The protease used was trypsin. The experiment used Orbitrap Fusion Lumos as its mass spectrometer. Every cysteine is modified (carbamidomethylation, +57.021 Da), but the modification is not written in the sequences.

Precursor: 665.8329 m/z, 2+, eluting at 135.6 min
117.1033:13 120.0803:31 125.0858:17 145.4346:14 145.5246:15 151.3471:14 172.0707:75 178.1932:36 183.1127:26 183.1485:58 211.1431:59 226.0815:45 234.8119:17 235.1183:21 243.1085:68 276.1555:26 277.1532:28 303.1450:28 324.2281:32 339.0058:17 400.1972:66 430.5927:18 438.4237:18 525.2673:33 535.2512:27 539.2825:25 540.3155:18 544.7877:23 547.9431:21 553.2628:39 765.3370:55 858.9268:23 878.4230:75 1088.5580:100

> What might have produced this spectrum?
{"NGAPIIMSFPHF": "very high"}

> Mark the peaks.
120.0803 immonium F | 172.0707 b2 | 183.1485 int(PI-CO) | 211.1431 int(PI) | 226.0815 b3-NH3 | 235.1183 int(PH) | 243.1085 b3 | 303.1450 y2 | 324.2281 int(PII) | 400.1972 y3 | 544.7877 y9 2+ | 765.3370 y6 | 878.4230 y7 | 1088.5580 y9

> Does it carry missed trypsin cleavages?
Zero missed sites.

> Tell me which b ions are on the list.
b2 and b3.